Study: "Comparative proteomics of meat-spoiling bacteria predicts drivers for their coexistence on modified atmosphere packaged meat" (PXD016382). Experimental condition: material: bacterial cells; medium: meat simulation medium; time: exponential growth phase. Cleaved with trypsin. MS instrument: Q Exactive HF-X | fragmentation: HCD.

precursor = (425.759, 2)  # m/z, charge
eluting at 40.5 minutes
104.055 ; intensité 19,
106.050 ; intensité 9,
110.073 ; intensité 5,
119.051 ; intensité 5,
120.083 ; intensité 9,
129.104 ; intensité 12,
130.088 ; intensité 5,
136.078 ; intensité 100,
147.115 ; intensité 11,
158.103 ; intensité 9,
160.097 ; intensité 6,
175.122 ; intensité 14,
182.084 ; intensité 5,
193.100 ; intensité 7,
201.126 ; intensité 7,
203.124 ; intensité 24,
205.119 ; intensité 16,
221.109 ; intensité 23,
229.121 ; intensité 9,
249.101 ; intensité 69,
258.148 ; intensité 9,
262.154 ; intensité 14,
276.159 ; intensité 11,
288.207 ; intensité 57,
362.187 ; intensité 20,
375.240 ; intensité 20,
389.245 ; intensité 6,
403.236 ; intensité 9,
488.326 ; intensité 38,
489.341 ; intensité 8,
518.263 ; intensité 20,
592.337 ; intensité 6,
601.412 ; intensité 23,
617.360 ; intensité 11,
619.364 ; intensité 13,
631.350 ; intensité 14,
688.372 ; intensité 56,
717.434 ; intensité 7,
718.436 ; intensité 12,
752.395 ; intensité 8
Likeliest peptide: not identified
Neutral mass: 849.503 Da